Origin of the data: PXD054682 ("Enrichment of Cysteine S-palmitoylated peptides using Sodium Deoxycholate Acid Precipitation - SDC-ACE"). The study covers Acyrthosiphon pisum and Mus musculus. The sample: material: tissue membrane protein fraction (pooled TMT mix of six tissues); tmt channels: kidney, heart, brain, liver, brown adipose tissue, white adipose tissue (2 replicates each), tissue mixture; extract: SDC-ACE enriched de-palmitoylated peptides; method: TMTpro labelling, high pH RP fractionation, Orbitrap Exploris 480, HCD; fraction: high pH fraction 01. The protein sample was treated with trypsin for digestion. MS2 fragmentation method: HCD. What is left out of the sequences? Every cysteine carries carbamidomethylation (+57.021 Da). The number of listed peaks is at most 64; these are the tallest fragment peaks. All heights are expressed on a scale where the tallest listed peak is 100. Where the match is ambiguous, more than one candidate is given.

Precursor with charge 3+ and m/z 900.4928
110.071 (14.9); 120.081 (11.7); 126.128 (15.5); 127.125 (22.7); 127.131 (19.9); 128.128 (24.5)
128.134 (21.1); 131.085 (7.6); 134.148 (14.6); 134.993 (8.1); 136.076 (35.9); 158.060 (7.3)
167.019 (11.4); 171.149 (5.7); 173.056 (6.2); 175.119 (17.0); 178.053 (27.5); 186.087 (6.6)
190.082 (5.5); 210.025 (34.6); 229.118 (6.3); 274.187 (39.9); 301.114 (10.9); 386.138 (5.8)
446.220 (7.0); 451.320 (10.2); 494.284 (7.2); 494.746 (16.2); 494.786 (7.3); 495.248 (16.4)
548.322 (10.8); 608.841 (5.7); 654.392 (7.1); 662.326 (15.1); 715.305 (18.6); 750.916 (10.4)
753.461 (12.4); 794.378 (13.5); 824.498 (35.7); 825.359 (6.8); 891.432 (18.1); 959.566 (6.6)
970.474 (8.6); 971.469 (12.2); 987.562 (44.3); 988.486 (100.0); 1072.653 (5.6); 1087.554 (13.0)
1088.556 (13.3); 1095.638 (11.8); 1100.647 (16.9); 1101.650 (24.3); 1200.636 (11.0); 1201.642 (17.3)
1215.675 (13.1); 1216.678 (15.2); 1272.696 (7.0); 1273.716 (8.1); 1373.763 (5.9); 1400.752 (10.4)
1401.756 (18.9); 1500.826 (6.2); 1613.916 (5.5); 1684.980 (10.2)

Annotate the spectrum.
m/z 175.119: y1 +R
m/z 274.187: y2 +V
m/z 794.378: y7
m/z 891.432: y8 +P
m/z 446.220: y8²⁺
m/z 988.486: y9 +P
m/z 494.746: y9²⁺
m/z 1087.554: y10 +V
m/z 1200.636: y11 +L
m/z 654.392: b6
m/z 753.461: b7 +V
m/z 824.498: b8 +A
m/z 987.562: b9 +Y
m/z 494.284: b9²⁺
m/z 1100.647: b10 +I
m/z 1215.675: b11 +D
m/z 1272.696: b12 +G
m/z 1400.752: b13 +Q
m/z 970.474: y9-H2O
m/z 171.149: a2
m/z 959.566: a9
m/z 1072.653: a10
m/z 173.056: internal-DG
m/z 186.087: internal-GQ
m/z 229.118: internal-EV
m/z 301.114: internal-DGQ
m/z 136.076: imm. Y
m/z 494.786: b9²⁺+i
m/z 495.248: y9²⁺+i
m/z 1088.556: y10+i
m/z 1216.678: b11+i

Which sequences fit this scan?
{"VVLRGEVAYIDGQVLVPPGYGQDVR": "firm"}

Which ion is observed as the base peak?
m/z 988.486, ion y9, the last 9 residues (PPGYGQDVR), charge 1+.